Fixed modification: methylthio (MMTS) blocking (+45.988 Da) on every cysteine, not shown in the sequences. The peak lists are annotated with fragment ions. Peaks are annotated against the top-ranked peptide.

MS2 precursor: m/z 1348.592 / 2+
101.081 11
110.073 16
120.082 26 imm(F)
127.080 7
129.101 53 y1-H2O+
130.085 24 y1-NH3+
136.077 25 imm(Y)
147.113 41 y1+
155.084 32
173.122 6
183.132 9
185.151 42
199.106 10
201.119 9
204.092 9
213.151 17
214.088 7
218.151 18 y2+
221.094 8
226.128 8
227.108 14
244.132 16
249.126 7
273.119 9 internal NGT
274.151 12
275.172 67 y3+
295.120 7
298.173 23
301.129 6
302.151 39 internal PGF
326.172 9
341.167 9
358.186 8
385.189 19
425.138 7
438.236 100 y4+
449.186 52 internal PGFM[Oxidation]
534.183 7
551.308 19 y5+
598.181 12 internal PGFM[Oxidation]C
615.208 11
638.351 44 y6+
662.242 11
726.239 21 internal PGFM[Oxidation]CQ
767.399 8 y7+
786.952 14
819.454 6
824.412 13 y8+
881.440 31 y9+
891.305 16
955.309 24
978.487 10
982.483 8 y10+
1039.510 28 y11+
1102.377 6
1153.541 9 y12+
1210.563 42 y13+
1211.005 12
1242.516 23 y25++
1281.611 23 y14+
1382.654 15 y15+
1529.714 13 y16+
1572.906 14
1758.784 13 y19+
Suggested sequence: VIPGFM[Oxidation]CQGGDFTAGNGTGGESIYGAK
Certainty: confident
Explained intensity: 63%
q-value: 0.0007

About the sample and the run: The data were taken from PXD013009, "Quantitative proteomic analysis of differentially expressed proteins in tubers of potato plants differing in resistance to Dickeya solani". In terms of species, the sample is from Solanum tuberosum. Sample details: material: tuber tissue. The sample was digested using trypsin. Run on Q Exactive.